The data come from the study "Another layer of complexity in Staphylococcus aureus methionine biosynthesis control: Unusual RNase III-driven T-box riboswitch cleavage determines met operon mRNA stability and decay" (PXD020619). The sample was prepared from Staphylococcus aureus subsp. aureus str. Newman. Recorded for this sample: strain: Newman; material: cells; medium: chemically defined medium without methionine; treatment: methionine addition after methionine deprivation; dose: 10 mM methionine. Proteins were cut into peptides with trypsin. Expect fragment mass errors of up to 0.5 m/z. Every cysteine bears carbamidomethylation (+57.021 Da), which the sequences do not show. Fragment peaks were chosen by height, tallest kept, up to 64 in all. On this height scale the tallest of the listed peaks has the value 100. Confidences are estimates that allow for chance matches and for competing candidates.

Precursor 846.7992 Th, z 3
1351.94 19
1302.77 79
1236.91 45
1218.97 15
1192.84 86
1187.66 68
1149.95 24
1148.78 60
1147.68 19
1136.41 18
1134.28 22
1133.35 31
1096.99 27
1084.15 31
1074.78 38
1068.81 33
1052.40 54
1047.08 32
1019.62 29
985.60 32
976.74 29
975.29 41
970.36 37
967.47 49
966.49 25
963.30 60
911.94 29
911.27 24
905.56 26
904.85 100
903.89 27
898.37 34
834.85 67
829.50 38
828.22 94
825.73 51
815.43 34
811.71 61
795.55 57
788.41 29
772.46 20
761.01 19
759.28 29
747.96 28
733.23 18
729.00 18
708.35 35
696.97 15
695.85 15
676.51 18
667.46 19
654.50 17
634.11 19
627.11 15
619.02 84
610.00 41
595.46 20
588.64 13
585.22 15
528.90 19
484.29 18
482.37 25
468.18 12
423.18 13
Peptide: ILLCDEATSALDPATTASILTLLK[Label:13C(6)15N(2)], firm
Mods: a heavy SILAC label on K24
Chemical formula: C105[13C]6H192N24[15N]2O38S
Calculated mass: 2537.3754 Da
Error: +0.2 ppm
Matched intensity: 39%
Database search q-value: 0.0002
Organism: Staphylococcus aureus
Order taken from the database: I1-E6, T8-A10, P13-A14, T16-A17, T21-L22
Explained peaks:
- 482.37: y4
- 595.46: y5
- 619.02: y12(2+)
- 667.46: y13-H2O(2+)
- 676.51: y13(2+)
- 708.35: y6
- 733.23: y14(2+)
- 795.55: y7
- 815.43: b7
- 828.22: b16-H2O(2+)
- 898.37: y18(2+)
- 967.47: y9
- 1068.81: y10
- 1136.41: b22(2+)
- 1147.68: y22-H2O(2+)
- 1187.66: b11
- 1192.84: b23(2+)
- 1236.91: y12
- 1302.77: b12
- 1351.94: y13